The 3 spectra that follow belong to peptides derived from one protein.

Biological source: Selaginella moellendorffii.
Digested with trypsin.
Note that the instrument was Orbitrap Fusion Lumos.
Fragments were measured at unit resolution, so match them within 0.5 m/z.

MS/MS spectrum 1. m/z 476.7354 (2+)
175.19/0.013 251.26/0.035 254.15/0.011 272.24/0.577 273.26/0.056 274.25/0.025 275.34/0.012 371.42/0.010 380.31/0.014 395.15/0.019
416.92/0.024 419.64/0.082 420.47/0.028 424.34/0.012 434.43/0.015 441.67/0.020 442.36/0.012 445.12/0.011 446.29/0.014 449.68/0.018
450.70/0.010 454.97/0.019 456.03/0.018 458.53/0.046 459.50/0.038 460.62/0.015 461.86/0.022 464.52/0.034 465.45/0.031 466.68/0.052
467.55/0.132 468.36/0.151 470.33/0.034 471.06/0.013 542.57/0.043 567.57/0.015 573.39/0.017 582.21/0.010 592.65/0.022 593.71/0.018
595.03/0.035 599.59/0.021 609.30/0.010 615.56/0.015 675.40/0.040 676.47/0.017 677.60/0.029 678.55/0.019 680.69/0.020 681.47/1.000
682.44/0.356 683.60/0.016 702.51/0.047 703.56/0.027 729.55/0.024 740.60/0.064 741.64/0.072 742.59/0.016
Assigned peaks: 272.24 [y2+], 702.51 [y5+], 251.26 [b2+], 681.47 [b5+], 467.55 [p-H2O++], 682.44 [b5+ isotope], 703.56 [y5+ isotope]
Proposed sequence: IHEWDPR (prob. 0.85); or another sequence or form (prob. 0.15)

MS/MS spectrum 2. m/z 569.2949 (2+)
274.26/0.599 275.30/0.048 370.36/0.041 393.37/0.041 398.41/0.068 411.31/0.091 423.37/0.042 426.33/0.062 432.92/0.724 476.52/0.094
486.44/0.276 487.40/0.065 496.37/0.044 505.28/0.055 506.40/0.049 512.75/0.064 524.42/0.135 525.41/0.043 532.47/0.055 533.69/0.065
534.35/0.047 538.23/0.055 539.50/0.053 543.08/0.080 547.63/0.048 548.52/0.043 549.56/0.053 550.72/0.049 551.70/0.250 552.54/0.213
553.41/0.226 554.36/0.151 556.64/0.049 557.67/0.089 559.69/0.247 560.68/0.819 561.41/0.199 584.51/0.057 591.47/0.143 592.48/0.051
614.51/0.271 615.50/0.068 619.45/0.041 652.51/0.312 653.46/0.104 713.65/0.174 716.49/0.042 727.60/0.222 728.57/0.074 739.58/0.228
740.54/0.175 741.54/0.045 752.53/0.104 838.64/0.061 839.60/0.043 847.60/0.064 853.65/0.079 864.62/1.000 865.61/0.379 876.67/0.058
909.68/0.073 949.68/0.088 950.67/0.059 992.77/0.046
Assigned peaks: 486.44 [y4+], 614.51 [y5+], 727.60 [y6+], 864.62 [y7+], 476.52 [y8++], 411.31 [b3+], 524.42 [b4+], 652.51 [b5+], 393.37 [b3-H2O+], 496.37 [a4+], 274.26 [b2+ or y2+], 432.92 [y7++ or b7++], 560.68 [p-H2O++], 487.40 [y4+ isotope], 525.41 [b4+ isotope], 615.50 [y5+ isotope], 653.46 [b5+ isotope], 728.57 [y6+ isotope], 865.61 [y7+ isotope]
Proposed sequence: WSHLQPDVR (prob. 0.99)

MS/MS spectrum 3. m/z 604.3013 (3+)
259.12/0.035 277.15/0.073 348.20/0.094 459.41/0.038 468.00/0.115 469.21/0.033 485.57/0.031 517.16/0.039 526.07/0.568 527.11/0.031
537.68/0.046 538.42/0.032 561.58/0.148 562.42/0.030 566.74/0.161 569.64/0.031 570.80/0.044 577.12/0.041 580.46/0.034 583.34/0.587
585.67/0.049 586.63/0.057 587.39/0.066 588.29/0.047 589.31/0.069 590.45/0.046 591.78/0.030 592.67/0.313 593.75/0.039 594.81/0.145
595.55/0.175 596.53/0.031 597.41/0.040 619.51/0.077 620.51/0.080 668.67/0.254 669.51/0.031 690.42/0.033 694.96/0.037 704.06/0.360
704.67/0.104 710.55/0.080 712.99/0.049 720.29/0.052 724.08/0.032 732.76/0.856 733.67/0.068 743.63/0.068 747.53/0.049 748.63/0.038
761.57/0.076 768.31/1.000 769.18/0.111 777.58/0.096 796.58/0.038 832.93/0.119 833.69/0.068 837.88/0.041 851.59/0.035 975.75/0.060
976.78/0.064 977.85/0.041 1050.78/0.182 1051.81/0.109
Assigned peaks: 597.41 [y5+], 710.55 [y6+], 1050.78 [y9+], 526.07 [y9++], 561.58 [y10++], 668.67 [y12++], 704.06 [y13++], 732.76 [y14++], 768.31 [y15++], 277.15 [b2+], 348.20 [b3+], 589.31 [b6+], 690.42 [b7+], 761.57 [b8+], 1051.81 [y9+ isotope]
Proposed sequence: M(ox)EAGALTAPGWIQNAHK (prob. 0.99)

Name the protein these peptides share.
Cupin type-1 domain-containing protein (SELMODRAFT_159799, D8SZZ4).

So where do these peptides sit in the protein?
IHEWDPR (54-60), WSHLQPDVR (238-246), MEAGALTAPGWIQNAHK (276-292).

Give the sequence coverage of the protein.
33 of 420 residues, which is 8%.